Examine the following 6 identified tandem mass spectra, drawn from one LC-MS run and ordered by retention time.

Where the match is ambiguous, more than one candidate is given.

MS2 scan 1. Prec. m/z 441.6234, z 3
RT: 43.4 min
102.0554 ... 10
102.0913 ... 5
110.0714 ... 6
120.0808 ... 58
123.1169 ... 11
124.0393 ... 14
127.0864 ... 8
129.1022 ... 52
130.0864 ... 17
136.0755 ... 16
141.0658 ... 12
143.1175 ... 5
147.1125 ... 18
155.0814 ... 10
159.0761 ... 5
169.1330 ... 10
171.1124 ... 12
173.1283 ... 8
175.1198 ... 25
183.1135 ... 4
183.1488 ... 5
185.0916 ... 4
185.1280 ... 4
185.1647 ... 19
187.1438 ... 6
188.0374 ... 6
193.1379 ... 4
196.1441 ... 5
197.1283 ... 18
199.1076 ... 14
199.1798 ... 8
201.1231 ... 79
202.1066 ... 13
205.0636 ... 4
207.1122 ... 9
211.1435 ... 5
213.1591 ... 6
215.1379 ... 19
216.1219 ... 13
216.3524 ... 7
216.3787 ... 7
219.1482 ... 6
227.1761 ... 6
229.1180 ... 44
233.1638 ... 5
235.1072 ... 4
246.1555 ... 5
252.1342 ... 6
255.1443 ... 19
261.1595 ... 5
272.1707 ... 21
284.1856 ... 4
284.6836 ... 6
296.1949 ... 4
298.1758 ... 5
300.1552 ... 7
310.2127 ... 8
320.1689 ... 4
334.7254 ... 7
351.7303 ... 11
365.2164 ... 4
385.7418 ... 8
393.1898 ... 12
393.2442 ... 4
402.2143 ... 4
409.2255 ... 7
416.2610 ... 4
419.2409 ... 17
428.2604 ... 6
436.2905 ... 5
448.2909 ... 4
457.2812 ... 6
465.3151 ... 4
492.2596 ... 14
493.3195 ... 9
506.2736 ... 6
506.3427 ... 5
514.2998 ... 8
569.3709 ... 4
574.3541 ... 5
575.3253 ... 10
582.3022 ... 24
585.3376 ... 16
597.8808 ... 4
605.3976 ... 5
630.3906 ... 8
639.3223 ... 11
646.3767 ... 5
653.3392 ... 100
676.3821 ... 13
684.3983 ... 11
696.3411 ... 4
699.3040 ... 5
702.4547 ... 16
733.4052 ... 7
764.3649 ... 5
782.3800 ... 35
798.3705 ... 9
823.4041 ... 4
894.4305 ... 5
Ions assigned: 147.1125 = y1, 393.2442 = y3, 197.1283 = y3++, 605.3976 = y5, 702.4547 = y6, 351.7303 = y6++, 569.3709 = y10++, 597.8808 = y11++, 493.3195 = b5, 129.1022 = y1-H2O, 130.0864 = y1-NH3, 465.3151 = a5, 120.0808 = immonium F
Possible identities:
* KGPPLKPVLFVK (confidence 90%)

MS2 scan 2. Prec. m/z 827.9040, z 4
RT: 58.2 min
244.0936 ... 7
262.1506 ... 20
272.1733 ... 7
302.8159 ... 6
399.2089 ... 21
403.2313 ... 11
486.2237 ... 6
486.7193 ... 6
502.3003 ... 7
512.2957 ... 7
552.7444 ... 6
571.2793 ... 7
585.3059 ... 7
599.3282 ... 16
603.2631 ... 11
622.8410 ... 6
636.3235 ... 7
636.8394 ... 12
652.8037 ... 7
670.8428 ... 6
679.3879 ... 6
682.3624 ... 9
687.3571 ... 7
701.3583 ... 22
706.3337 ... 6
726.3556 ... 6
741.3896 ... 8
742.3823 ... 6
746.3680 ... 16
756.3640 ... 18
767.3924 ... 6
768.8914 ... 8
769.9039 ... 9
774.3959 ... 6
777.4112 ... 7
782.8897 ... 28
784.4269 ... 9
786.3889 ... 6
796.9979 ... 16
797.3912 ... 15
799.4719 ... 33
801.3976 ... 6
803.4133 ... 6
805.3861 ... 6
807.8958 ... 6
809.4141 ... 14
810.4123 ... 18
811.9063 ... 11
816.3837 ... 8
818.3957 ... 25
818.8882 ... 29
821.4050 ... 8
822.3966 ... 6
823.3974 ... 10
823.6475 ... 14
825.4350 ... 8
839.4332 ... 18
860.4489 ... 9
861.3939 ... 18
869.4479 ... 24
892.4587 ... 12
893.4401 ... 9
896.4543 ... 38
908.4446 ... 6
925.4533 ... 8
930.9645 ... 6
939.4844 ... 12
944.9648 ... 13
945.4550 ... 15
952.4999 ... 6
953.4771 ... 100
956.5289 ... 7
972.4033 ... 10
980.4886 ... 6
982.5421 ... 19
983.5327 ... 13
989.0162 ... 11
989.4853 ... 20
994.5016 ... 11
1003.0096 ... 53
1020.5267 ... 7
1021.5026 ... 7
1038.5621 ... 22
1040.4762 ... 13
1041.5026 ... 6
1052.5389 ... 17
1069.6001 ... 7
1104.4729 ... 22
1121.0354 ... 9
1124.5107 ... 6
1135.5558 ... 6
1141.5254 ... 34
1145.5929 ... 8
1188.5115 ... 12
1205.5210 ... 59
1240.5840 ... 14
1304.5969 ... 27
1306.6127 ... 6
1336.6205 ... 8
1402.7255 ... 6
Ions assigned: 262.1506 = y2, 399.2089 = y3, 512.2957 = y4, 599.3282 = y5, 746.3680 = y6, 861.3939 = y7, 1104.4729 = y9, 552.7444 = y9++, 1205.5210 = y10, 603.2631 = y10++, 1304.5969 = y11, 652.8037 = y11++, 816.3837 = y14++, 1041.5026 = y27+++, 244.0936 = b3, 486.2237 = b5, 741.3896 = b7, 1038.5621 = b10, 636.8394 = b12++, 701.3583 = b13++, 782.8897 = b14++, 839.4332 = b15++, 896.4543 = b16++, 953.4771 = b17++, 1003.0096 = b18++, 1052.5389 = b19++, 682.3624 = y6-CH4SO, 797.3912 = y7-CH4SO, 925.4533 = y8-CH4SO, 972.4033 = y8-NH3, 486.7193 = y8-NH3++, 1040.4762 = y9-CH4SO, 1141.5254 = y10-CH4SO, 1188.5115 = y10-NH3, 945.4550 = y16-H2O++, 821.4050 = b8-NH3, 944.9648 = b17-NH3++, 994.5016 = b18-NH3++, 811.9063 = precursor-CH4SO++++, 823.3974 = precursor-H2O++++, 823.6475 = precursor-NH3++++
Possible identities:
* GEGELVRPLSPHEYINNVVTDQDM[+15.9949]SLHSR (confidence 99%)

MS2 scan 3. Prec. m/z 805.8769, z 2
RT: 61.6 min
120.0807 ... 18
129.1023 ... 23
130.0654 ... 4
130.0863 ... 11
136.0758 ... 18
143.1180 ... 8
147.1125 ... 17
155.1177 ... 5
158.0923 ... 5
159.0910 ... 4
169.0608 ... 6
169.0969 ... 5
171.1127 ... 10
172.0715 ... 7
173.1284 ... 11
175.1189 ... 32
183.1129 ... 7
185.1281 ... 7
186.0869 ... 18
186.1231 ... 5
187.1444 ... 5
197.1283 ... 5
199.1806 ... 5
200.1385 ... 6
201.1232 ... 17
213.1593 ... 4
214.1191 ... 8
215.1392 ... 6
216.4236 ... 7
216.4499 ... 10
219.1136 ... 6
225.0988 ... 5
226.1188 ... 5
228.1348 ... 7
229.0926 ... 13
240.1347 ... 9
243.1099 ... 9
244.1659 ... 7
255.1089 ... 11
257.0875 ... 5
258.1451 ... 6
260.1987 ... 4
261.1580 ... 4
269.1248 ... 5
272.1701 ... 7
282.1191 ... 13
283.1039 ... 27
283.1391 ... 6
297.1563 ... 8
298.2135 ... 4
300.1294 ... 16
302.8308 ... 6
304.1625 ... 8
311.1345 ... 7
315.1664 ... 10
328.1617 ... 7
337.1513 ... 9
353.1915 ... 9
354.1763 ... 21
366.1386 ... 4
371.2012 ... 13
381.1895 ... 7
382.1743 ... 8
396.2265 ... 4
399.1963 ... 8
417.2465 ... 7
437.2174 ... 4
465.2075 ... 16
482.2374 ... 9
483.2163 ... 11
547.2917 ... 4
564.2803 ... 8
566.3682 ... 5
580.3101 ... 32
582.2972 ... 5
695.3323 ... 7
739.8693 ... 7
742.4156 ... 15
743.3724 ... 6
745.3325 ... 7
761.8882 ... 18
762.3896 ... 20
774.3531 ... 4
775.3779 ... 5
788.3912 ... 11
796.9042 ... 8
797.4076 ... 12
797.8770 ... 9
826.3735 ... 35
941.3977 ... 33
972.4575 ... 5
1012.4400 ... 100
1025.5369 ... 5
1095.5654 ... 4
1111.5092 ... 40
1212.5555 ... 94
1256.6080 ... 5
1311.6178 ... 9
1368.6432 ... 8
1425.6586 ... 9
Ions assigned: 175.1189 = y1, 304.1625 = y2, 417.2465 = y3, 580.3101 = y4, 695.3323 = y5, 826.3735 = y6, 941.3977 = y7, 1012.4400 = y8, 1111.5092 = y9, 1212.5555 = y10, 1311.6178 = y11, 1368.6432 = y12, 1425.6586 = y13, 186.0869 = b2, 243.1099 = b3, 300.1294 = b4, 399.1963 = b5, 169.0608 = b2-NH3, 225.0988 = b3-H2O, 282.1191 = b4-H2O, 283.1039 = b4-NH3, 381.1895 = b5-H2O, 382.1743 = b5-NH3, 482.2374 = b6-H2O, 483.2163 = b6-NH3, 582.2972 = b7-NH3, 158.0923 = a2, 371.2012 = a5, 143.1180 = int. VA-CO, 171.1127 = int. VA, 172.0715 = int. NG, 173.1284 = int. VT-CO, 183.1129 = int. VT-H2O, 201.1232 = int. VT, 214.1191 = int. GGV, 229.0926 = int. NGG, 240.1347 = int. GVT-H2O, 258.1451 = int. GVT, 315.1664 = int. GGVT, 328.1617 = int. NGGV, 136.0758 = immonium Y
Possible identities:
* ANGGVTVADMDYIER (confidence 98%)

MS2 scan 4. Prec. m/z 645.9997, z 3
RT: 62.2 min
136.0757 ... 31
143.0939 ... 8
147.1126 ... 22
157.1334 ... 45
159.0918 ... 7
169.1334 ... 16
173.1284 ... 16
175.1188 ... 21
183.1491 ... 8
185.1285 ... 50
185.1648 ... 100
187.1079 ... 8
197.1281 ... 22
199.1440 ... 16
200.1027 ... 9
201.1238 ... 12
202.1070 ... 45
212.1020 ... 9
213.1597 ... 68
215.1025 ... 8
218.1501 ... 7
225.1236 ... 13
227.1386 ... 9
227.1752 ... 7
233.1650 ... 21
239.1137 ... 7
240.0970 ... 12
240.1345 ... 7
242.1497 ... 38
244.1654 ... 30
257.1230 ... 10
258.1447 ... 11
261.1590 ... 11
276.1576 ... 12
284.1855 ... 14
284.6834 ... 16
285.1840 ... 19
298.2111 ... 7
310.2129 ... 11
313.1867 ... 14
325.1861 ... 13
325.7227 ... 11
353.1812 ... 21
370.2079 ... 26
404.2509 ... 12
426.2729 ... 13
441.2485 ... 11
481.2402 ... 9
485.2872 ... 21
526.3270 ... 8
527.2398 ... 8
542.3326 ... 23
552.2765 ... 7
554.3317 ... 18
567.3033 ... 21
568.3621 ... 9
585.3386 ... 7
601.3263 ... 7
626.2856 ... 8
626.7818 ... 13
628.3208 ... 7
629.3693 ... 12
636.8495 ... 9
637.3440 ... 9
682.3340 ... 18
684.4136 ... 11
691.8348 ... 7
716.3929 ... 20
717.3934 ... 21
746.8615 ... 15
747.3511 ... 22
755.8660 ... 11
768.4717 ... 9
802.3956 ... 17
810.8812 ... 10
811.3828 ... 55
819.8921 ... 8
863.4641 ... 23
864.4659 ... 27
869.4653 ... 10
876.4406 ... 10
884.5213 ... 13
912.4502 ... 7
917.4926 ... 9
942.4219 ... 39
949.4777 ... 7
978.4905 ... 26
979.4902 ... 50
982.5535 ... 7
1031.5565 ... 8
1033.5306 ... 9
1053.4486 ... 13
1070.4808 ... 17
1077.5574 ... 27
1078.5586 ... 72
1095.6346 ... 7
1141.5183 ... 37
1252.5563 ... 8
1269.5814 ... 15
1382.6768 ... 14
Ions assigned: 147.1126 = y1, 276.1576 = y2, 404.2509 = y3, 567.3033 = y4, 682.3340 = y5, 811.3828 = y6, 942.4219 = y7, 1070.4808 = y8, 1141.5183 = y9, 1269.5814 = y10, 1382.6768 = y11, 691.8348 = y11++, 755.8660 = y12++, 819.8921 = y13++, 876.4406 = y14++, 185.1285 = b2, 298.2111 = b3, 426.2729 = b4, 554.3317 = b5, 258.1447 = y2-H2O, 1053.4486 = y8-NH3, 527.2398 = y8-NH3++, 1252.5563 = y10-NH3, 626.2856 = y10-H2O++, 626.7818 = y10-NH3++, 746.8615 = y12-H2O++, 747.3511 = y12-NH3++, 810.8812 = y13-H2O++, 157.1334 = a2, 313.1867 = int. ALQ, 370.2079 = int. LQQ, 441.2485 = int. ALQQ, 136.0757 = immonium Y
Possible identities:
* LALQQLQAQMEDYKEK (confidence 99%)
Further peaks fit a co-eluting peptide: FLM[+15.9949]SLVNQVPK, charge 2, m/z 646.36; its peaks: 244.1654 = y2, 261.1590 = b2, 585.3386 = y5, 884.5213 = y8, 949.4777 = b8, 1031.5565 = y9

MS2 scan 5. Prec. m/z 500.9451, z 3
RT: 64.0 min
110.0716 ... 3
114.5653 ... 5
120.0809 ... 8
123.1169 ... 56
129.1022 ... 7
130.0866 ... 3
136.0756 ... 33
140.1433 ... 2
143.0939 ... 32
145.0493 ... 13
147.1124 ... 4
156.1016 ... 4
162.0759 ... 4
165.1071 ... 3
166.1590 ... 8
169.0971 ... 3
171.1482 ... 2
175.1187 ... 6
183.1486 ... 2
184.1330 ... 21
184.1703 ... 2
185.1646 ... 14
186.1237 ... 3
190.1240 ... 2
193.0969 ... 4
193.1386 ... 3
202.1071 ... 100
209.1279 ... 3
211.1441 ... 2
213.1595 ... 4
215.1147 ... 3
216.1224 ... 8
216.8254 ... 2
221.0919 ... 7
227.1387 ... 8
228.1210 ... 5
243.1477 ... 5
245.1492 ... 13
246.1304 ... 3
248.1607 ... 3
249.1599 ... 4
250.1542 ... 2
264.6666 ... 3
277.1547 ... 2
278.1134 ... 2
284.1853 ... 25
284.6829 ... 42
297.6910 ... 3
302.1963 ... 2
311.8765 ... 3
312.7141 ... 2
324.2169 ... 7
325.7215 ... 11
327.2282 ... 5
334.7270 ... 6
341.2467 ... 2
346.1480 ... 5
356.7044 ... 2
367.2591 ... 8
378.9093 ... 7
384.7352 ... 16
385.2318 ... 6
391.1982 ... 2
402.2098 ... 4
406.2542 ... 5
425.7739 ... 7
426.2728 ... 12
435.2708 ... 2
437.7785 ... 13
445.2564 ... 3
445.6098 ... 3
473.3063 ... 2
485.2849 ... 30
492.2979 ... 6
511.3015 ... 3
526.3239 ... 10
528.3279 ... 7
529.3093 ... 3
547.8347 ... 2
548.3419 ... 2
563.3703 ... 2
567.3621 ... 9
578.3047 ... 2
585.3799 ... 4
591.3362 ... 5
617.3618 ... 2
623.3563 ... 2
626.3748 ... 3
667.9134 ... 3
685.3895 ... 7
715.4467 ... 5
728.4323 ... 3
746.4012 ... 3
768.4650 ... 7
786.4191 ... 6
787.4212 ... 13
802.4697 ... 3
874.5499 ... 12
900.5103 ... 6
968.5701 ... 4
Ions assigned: 175.1187 = y1, 435.2708 = y3, 563.3703 = y4, 874.5499 = y7, 437.7785 = y7++, 591.3362 = y10++, 221.0919 = b2, 193.0969 = a2, 120.0809 = immonium F, 136.0756 = immonium Y
Possible identities:
* YGVSGYPTLKIFR (confidence 90%)

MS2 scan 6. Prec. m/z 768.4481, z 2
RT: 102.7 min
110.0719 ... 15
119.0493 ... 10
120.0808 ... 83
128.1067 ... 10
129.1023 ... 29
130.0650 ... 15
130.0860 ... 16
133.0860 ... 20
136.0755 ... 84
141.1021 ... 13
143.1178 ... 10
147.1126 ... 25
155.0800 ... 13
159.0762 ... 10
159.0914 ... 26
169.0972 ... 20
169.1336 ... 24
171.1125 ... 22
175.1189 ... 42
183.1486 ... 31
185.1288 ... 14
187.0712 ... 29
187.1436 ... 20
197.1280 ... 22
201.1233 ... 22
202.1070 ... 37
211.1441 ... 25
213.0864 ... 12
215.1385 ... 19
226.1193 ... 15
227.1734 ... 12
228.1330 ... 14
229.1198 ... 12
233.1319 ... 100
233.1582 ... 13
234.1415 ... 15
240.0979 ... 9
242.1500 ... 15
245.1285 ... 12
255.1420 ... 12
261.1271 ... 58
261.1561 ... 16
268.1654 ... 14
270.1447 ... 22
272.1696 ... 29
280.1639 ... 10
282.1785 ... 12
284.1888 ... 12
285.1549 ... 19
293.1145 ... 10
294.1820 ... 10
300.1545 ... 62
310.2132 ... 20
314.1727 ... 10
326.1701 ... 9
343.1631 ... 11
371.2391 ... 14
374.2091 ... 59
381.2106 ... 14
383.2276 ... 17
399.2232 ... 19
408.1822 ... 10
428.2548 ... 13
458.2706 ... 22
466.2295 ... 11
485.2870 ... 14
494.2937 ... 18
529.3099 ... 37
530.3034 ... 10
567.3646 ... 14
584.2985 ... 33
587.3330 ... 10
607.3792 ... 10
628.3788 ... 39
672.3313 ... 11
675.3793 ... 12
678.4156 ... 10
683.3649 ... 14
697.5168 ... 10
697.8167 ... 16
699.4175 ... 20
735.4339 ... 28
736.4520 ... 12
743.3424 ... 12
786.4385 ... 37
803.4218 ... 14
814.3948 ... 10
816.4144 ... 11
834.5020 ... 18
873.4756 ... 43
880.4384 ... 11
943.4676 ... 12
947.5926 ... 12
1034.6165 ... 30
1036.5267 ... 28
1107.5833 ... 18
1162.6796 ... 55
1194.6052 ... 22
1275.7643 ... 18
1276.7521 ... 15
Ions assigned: 147.1126 = y1, 234.1415 = y2, 381.2106 = y3, 494.2937 = y4, 607.3792 = y5, 678.4156 = y6, 735.4339 = y7, 834.5020 = y8, 947.5926 = y9, 1034.6165 = y10, 1162.6796 = y12, 1275.7643 = y13, 261.1271 = b2, 374.2091 = b3, 129.1023 = y1-H2O, 130.0860 = y1-NH3, 197.1280 = b2-CH4SO, 310.2132 = b3-CH4SO, 233.1319 = a2, 228.1330 = int. VGA, 242.1500 = int. LGA, 120.0808 = immonium F
Possible identities:
* M[+15.9949]LLGASLVGALLFSK (confidence 99%)
Further peaks fit a co-eluting peptide: DALVNAVVDPLSAYSSAVASVPR, charge 3, m/z 767.74; its peaks: 175.1189 = y1, 187.0712 = b2, 272.1696 = y2, 300.1545 = b3, 371.2391 = y3, 399.2232 = b4, 458.2706 = y4, 529.3099 = y5, 584.2985 = b6, 628.3788 = y6, 683.3649 = b7, 786.4385 = y8, 873.4756 = y9, 1194.6052 = y12

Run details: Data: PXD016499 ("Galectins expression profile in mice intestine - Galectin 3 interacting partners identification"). Taxonomy: Mus musculus. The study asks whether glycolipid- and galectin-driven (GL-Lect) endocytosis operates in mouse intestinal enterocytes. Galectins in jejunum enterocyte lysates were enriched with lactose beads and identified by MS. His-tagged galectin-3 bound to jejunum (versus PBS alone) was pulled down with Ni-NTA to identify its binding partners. Sample details: strain: C57BL/6; material: jejunum enterocytes. enzyme=trypsin. Fragmentation by HCD.